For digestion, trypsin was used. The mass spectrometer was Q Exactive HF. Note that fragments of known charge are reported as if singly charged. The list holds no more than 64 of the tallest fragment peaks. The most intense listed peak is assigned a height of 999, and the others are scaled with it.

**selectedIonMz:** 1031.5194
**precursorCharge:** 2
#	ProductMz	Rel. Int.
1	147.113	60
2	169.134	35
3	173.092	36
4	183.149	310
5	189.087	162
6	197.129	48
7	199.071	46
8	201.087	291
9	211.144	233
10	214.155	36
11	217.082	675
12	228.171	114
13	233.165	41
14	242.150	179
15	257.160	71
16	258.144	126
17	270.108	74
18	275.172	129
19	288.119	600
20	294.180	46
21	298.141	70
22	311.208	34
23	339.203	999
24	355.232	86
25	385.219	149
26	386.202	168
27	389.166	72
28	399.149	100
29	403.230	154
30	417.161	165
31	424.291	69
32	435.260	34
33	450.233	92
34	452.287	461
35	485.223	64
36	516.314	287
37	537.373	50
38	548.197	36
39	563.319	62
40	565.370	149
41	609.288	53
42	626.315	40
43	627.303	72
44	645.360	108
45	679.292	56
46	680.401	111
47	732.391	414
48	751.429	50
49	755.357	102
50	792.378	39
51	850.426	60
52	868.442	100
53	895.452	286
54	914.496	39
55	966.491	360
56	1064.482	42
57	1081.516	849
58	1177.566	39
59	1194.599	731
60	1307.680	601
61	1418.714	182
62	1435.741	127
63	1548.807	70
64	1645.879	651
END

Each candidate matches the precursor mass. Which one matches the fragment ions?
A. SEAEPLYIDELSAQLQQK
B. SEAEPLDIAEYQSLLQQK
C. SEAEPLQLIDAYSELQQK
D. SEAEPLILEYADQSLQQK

Chosen: C (SEAEPLQLIDAYSELQQK). The number of matched b and y ions is 11 for A, 11 for B, 19 for C and 11 for D.

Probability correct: 99%
What each peak is:
339.203,internal PLQ
1081.516,y(9)
1194.599,y(10)
217.082,b(2)
1645.879,y(14)
1307.680,y(11)
288.119,b(3)
452.287,internal PLQL
732.391,y(6)
966.491,y(8)
183.149,internal PL-CO
201.087,internal EA
516.314,y(4)
895.452,y(7)
211.144,internal PL
1418.714,y(12)-NH3
242.150,internal LQ
386.202,y(3)-NH3
417.161,b(4)
189.087,a(2)
403.230,y(3)
385.219,y(3)-H2O
565.370,internal PLQLI
275.172,y(2)
1435.741,y(12)
258.144,y(2)-NH3
680.401,internal PLQLID
645.360,y(5)
755.357,b(7)
399.149,b(4)-H2O
868.442,b(8)
355.232,internal LQL
270.108,b(3)-H2O
627.303,b(6)
389.166,a(4)
257.160,y(2)-H2O
298.141,internal AEP
850.426,b(8)-H2O
147.113,y(1)
609.288,b(6)-H2O
199.071,b(2)-H2O
1064.482,y(9)-NH3
1177.566,y(10)-NH3
173.092,internal EA-CO
214.155,internal LQ-CO